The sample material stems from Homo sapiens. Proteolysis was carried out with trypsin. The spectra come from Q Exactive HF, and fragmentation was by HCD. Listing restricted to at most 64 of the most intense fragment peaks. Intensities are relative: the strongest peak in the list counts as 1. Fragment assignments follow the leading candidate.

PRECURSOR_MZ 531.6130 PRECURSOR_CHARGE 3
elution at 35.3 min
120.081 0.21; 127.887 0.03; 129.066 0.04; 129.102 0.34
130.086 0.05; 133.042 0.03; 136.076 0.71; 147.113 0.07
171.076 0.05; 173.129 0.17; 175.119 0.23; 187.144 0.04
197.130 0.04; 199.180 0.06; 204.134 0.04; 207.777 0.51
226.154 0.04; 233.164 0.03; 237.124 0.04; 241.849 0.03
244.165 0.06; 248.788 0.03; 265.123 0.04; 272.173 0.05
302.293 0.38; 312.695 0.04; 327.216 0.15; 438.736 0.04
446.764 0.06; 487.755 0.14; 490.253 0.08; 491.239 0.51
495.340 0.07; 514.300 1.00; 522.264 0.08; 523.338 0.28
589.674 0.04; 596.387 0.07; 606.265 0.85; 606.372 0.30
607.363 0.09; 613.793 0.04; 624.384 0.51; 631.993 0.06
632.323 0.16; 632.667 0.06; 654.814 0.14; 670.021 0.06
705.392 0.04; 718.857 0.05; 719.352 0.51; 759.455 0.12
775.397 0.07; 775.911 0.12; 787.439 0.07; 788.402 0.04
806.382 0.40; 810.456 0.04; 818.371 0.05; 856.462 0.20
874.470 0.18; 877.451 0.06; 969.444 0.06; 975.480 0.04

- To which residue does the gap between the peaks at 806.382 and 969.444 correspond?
  Gap of 163.062 observed, consistent with residue mass 163.063 for tyrosine (Y).

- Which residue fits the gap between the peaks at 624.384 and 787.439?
  Subtraction gives 163.055, which matches the residue mass of tyrosine (Y) (163.063).

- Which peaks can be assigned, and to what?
  175.119: y1 +R, 491.239: y4 +GC[Carbamidomethyl]V, 606.265: y5 +D, 719.352: y6 +I, 806.382: y7 +S, 969.444: y8 +Y, 718.857: y13++, 327.216: b3 +RIG, 523.338: b5 +PV, 624.384: b6 +T, 312.695: b6++, 787.439: b7 +Y, 874.470: b8 +S, 606.372: b6-H2O, 607.363: b6-NH3, 856.462: b8-H2O, 495.340: a5, 596.387: a6, 759.455: a7, 197.130: PV internal, 133.042: immonium C(cam), 136.076: immonium Y

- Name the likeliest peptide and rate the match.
  1. RIGPVTYSIDGC[Carbamidomethyl]VR	high

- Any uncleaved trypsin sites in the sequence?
  1, namely after R1.

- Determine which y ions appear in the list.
  y1, y4, y5, y6, y7, y8 and y13.